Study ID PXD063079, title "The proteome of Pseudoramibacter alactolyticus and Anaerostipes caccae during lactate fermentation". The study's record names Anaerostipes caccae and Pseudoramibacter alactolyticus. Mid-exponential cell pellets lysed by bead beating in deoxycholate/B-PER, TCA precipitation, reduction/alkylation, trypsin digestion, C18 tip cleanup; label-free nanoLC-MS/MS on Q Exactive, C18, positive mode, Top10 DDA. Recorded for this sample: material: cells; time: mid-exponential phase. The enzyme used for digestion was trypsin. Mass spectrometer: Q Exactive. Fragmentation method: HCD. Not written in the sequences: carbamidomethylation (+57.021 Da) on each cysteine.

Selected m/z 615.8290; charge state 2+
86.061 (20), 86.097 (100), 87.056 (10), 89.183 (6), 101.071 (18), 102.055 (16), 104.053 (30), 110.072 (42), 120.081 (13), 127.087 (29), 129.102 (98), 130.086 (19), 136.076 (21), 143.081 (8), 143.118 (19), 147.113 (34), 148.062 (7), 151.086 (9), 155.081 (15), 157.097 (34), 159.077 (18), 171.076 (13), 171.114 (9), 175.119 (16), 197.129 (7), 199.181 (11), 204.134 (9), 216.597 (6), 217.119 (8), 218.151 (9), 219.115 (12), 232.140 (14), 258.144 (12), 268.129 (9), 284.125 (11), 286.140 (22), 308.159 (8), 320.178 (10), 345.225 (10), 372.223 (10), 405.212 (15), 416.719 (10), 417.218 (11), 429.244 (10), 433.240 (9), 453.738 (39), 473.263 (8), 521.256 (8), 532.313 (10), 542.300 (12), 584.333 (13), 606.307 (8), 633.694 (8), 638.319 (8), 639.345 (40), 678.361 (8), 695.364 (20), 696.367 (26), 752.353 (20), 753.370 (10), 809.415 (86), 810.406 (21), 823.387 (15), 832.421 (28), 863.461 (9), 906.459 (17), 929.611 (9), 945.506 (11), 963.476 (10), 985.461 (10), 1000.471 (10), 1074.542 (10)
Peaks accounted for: 86.097 immonium L/I; 87.056 immonium N; 102.055 immonium E; 110.072 immonium H; 129.102 a2; 130.086 y1-17; 136.076 immonium Y; 147.113 y1; 157.097 b2; 218.151 y2; 258.144 a3; 268.129 b3-18; 286.140 b3; 416.719 y7(2+); 433.240 y4; 473.263 y8(2+); 532.313 y5; 695.364 y6; 832.421 y7; 945.506 y8; 1074.542 y9
Peptide candidates:
* GVELHYVNTAK (confidence 99%)
Modified residues: none; Observed mass: 1229.643 Da